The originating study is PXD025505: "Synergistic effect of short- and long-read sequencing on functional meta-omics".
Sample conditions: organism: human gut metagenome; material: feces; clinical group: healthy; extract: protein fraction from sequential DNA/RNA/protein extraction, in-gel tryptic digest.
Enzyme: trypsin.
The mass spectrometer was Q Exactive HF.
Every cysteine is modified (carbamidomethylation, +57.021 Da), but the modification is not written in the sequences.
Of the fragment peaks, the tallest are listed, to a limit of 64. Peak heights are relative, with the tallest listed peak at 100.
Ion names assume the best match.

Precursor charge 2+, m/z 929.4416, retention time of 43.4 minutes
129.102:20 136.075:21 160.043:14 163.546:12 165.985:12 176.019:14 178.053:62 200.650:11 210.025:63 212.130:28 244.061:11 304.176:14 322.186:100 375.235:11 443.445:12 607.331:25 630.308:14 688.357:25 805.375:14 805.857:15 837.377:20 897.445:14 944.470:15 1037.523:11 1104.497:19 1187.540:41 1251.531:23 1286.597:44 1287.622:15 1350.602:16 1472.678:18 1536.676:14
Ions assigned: 375.235 (y3 +TVR) | 688.357 (y6 +PTD) | 944.470 (y9 +GAQ) | 1104.497 (y10 +C) | 1251.531 (y11 +M(ox)) | 1350.602 (y12 +V) | 1536.676 (y13 +W) | 837.377 (y14++ +H) | 322.186 (b3 +ALH) | 607.331 (b5 +WV) | 1187.540 (y11-CH4SO) | 1286.597 (y12-CH4SO) | 1472.678 (y13-CH4SO) | 805.375 (y14-CH4SO++) | 304.176 (b3-H2O)
Match: ALHWVM(ox)CGAQPTDTVR
How sure: 0.99
Modifications: oxidation on M6 | Chemical formula: C79H124N24O24S2 | Calculated monoisotopic mass: 1856.8662 Da | Error: +1.3 ppm | Explained intensity: 53% | Order not shown by the fragments: A1-L2, G8-Q10, P11-D13, T14-R16